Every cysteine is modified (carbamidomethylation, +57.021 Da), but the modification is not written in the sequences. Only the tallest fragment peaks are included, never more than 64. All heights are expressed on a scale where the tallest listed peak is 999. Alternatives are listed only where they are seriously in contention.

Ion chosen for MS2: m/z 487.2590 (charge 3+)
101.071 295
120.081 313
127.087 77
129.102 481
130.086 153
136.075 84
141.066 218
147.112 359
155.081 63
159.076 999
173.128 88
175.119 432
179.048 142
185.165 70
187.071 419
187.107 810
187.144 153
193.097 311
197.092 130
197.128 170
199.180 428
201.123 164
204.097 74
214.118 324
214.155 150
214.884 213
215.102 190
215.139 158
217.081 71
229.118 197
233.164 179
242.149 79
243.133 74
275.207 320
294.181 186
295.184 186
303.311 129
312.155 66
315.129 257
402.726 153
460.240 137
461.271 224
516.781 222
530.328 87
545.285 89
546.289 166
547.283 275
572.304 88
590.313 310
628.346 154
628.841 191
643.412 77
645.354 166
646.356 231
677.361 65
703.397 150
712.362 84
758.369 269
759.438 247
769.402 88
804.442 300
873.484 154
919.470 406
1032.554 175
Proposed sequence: DAQLLDTLEGEKK - 0.99
Mods: none
Formula: C62H106N16O24
Monoisotopic mass: 1458.7566 Da
Precursor error: -1.0 ppm
Matched intensity: 42%
Precursor neutral mass: 1458.755 Da
Residues whose order the peaks leave open: D1-A2, G10-E11
Annotation: 147.112 [y1+], 275.207 [y2+], 461.271 [y4+], 590.313 [y5+], 703.397 [y6+], 804.442 [y7+], 402.726 [y7++], 919.470 [y8+], 460.240 [y8++], 1032.554 [y9+], 516.781 [y9++], 187.071 [b2+], 315.129 [b3+], 129.102 [y1-H2O+], 130.086 [y1-NH3+], 572.304 [y5-H2O+], 628.346 [y11-H2O++], 628.841 [y11-NH3++], 159.076 [a2+], 101.071 [imm. Q]

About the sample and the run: Proteolysis: trypsin. Spectra from Q Exactive HF.